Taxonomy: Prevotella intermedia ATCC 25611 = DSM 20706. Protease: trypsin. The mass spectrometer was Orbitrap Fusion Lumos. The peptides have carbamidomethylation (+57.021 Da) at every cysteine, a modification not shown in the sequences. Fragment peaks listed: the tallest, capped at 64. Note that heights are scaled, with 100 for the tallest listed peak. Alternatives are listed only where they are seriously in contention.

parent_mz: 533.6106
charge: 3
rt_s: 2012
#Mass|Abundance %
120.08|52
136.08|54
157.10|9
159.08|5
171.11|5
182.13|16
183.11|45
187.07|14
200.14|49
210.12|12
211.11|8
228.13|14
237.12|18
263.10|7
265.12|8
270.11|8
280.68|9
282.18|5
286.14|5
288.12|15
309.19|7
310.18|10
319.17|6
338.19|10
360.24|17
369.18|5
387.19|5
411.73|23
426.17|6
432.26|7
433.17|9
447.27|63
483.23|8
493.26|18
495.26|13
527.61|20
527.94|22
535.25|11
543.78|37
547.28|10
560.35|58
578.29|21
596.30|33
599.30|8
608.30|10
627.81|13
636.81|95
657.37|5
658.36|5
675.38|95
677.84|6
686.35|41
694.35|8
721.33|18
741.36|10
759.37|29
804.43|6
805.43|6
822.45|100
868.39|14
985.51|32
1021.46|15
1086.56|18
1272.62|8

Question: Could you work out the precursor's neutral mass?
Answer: The value is 1597.810 Da, the product of (m/z − 1.00728) and 3.

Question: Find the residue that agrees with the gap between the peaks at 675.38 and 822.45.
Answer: Peak-to-peak difference 147.07; matches phenylalanine (F), residue mass 147.07.

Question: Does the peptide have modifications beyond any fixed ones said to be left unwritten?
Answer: The answer is no.

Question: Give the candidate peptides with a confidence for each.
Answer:
- QVVGETYFDLSGRK	near certain, 99%

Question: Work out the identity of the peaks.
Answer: 120.08 imm(F); 136.08 imm(Y); 157.10 int VG; 159.08 int GE-CO; 187.07 int GE; 200.14 a2+; 210.12 b2-H2O+; 211.11 b2-NH3+; 228.13 b2+; 237.12 int TY-CO; 263.10 int FD; 265.12 int TY; 270.11 int GET-H2O; 280.68 y5++; 286.14 int VGE; 288.12 int GET; 309.19 b3-H2O+; 310.18 b3-NH3+; 338.19 y6++; 360.24 y3+; 387.19 int VGET; 411.73 y7++; 426.17 int YFD; 447.27 y4+; 493.26 y8++; 495.26 b5-H2O+; 527.61 parent-H2O+++; 527.94 parent-H2O+++ isotope; 543.78 y9++; 560.35 y5+; 596.30 b6-H2O+; 599.30 y10-H2O++; 608.30 y10++; 627.81 y11-H2O++; 636.81 y11++; 657.37 y6-H2O+; 658.36 y6-NH3+; 675.38 y6+; 686.35 y12++; 759.37 b7-H2O+; 804.43 y7-H2O+; 805.43 y7-NH3+; 822.45 y7+; 985.51 y8+; 1021.46 b9-H2O+; 1086.56 y9+; 1272.62 y11+

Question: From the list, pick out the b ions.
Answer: b2.

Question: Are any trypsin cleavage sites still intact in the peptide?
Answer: missed=1; after R13.

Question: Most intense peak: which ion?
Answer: m/z 822.45 is due to y7+, that is, the last 7 residues (FDLSGRK), charge 1+.